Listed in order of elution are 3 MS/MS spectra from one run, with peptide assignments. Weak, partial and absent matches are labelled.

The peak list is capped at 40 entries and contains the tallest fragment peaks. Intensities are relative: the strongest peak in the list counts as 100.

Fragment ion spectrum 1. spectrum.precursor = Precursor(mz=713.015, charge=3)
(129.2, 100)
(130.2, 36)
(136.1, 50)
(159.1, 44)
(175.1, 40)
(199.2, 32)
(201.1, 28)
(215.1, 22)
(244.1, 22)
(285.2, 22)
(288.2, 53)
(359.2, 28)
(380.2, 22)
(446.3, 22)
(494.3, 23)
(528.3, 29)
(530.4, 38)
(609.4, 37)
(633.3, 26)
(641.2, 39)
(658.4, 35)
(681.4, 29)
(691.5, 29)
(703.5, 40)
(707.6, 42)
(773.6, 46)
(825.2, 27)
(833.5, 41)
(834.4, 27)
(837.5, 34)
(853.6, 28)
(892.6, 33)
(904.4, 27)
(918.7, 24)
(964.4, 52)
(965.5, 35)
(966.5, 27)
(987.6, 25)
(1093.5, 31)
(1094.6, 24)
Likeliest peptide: KSHFDFEEEDVDKLEIR as its M+1 isotope
Estimated confidence: very high
Bonds covered: 9 of 16
Peak labels: 175.1 y1 | 199.2 b2-NH3 | 288.2 y2 | 446.3 b7++ | 494.3 y8++ | 530.4 y4 | 641.2 y15+++ | 658.4 y5 | 773.6 y6 | 892.6 y14++ | 987.6 y8

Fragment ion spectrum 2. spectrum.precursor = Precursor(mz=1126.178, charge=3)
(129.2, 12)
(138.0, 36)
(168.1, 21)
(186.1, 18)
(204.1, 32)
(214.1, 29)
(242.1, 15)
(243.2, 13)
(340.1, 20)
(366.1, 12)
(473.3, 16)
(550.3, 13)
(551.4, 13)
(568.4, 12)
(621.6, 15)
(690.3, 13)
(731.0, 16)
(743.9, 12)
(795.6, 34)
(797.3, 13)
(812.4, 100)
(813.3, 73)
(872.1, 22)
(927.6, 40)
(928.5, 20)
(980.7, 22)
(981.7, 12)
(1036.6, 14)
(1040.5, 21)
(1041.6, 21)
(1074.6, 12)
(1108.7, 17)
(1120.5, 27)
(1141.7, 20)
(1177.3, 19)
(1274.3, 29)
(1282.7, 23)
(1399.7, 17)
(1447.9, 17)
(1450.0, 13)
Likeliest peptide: QLNQTASAPNHTADN[Deamidated]GVGAEEETLDPNQYYK
Estimated confidence: very low
Could also be: Q[Deamidated]LNQTASAPNHTADNGVGAEEETLDPNQYYK (very low); QLN[Deamidated]QTASAPNHTADNGVGAEEETLDPNQYYK (very low)
Peak labels under the best match: 129.2 y1-H2O | 214.1 a2 | 242.1 b2 | 473.3 y3 | 568.4 b5-NH3 | 812.4 y6 | 927.6 y7 | 928.5 y7 13C | 1040.5 y8 | 1120.5 precursor-H2O+++ | 1141.7 y9 | 1274.3 b25-H2O++ | 1399.7 y11

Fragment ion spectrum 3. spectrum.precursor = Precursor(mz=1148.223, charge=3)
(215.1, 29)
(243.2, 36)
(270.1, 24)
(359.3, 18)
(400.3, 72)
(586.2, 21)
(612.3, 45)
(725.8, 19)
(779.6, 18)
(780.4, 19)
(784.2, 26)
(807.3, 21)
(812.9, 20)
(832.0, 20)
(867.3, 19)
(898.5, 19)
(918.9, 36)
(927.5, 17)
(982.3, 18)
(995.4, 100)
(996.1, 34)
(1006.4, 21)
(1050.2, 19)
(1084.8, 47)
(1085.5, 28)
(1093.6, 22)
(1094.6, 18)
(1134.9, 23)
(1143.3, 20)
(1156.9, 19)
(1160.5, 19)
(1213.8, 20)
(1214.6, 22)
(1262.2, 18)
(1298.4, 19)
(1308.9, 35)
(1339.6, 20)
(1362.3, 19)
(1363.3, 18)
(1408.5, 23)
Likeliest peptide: unidentified

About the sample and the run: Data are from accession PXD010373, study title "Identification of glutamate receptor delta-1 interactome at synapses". Source species: Mus musculus. The study maps proteins that bind the glutamate receptor delta-1 (GluD1) at developing synapses, to explain how it organises inhibitory synapses. GluD1 was immunoprecipitated from synaptic membrane fractions of postnatal day 15 mouse brains in three independent replicates, each compared with a control pull-down using total rabbit IgG. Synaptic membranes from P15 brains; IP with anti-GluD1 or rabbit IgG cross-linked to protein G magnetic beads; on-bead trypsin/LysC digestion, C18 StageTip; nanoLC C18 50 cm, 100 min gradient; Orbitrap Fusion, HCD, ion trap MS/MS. Sample conditions: strain: Swiss; material: brain synaptic membrane fraction; time: postnatal day 15; extract: immunoprecipitation, on-bead tryptic digest. The digest was prepared with trypsin. Instrument: Orbitrap Fusion Lumos (fragmentation by HCD). Fragment tolerance: 0.5 m/z.